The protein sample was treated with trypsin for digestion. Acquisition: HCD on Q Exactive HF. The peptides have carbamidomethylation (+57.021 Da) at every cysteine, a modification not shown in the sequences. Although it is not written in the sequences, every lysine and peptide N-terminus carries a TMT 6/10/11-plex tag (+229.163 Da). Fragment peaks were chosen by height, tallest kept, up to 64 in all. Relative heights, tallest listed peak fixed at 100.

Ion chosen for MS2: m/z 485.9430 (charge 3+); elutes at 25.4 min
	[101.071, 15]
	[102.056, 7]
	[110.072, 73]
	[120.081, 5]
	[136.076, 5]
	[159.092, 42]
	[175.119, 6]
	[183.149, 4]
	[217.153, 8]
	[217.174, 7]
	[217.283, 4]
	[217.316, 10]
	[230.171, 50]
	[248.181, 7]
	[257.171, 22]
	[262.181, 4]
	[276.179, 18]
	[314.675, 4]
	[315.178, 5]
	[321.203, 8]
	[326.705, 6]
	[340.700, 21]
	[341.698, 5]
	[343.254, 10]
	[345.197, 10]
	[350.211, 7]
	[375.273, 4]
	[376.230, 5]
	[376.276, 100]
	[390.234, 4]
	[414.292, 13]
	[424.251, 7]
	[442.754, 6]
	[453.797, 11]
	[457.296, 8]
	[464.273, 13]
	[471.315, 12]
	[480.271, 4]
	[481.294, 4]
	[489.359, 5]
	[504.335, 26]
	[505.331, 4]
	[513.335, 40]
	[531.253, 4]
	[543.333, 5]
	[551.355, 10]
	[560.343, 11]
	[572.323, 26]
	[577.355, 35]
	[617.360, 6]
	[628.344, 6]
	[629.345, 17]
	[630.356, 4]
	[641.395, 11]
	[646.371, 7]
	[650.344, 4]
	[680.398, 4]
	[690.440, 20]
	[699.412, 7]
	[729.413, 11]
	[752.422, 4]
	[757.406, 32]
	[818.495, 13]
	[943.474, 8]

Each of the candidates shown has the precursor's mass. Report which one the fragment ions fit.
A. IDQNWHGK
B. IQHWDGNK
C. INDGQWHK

INDGQWHK (C). Number of matched b and y ions: 3 for A, 3 for B and 12 for C.

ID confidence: 0.99
Interpreted peaks:
376.276: y(1)
110.072: immonium H
230.171: tag ion
159.092: immonium W
513.335: y(2)
757.406: b(5)
572.323: b(3)
257.171: y(2)++
629.345: b(4)
101.071: immonium Q
729.413: a(5)
343.254: b(1)
943.474: b(6)
457.296: b(2)
350.211: y(3)++
699.412: y(3)
442.754: y(5)++
341.698: y(3)-NH3++
480.271: parent-NH3+++